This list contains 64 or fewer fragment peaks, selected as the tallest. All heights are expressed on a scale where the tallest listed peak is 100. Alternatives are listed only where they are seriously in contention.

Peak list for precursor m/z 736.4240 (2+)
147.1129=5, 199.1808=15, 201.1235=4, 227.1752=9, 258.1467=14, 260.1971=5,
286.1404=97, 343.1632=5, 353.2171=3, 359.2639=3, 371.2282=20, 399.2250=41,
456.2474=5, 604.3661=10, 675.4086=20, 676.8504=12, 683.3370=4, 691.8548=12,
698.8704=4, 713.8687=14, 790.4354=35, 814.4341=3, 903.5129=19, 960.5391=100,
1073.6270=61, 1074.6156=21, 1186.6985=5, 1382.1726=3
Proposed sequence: GDIIIGIDAGTSVLK
Assignment confidence: 99%
Modified residues: none; Elemental formula: C65H114N16O22; Calculated monoisotopic mass: 1470.8294 Da; Error: +2.8 ppm; Matched intensity: 84%; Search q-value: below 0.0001; Neutral mass: 1470.833 Da; Order taken from the database: G1-I3, G10-S12
Peaks accounted for: 147.1129 y1+, 260.1971 y2+, 359.2639 y3+, 604.3661 y6+, 675.4086 y7+, 790.4354 y8+, 903.5129 y9+, 960.5391 y10+, 1073.6270 y11+, 1186.6985 y12+, 286.1404 b3+, 399.2250 b4+, 258.1467 a3+, 371.2282 a4+, 199.1808 int. II-CO, 227.1752 int. II

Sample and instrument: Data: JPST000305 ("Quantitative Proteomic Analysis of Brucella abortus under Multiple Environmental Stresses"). The biological material was derived from Brucella abortus. Conditions of this sample: strain: 104-M; material: cells. Protease for the digest: trypsin. The instrument used was Q Exactive.